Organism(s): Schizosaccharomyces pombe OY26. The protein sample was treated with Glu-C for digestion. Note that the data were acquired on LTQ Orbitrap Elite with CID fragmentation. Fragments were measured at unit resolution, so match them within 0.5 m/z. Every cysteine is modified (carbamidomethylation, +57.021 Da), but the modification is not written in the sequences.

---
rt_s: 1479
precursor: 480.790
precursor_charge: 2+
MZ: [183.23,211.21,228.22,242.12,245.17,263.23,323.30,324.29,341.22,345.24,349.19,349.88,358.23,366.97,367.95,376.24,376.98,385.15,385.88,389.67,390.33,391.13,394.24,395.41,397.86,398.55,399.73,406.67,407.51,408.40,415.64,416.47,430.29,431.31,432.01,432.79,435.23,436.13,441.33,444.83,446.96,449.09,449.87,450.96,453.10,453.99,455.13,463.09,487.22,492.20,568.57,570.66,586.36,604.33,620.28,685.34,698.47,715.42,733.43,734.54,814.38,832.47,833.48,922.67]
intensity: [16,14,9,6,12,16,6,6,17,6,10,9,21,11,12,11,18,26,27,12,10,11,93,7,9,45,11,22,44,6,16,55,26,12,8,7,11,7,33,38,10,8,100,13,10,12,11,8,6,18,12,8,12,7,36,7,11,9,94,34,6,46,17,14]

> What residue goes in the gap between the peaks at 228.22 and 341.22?
The difference is 113.00, which corresponds to leucine or isoleucine (L/I), residue mass 113.08.

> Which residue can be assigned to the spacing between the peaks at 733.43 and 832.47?
With a residue mass of 99.07, valine (V) matches the gap of 99.04.

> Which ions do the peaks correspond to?
ion	m/z
y3+	391.13
y4+	492.20
y5+	620.28
y6+	733.43
y7+	832.47
b2+	228.22
b3+	341.22
b6+	698.47
y6-H2O+	715.42
y7-H2O+	814.38
b2-NH3+	211.21
b3-H2O+	323.30
y6+ M+1	734.54
y7+ M+1	833.48

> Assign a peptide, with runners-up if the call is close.
KVLKTKDE
Confidence: 0.99

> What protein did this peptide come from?
26S proteasome regulatory subunit 4 homolog (mts2, P36612), residues 432 to 439.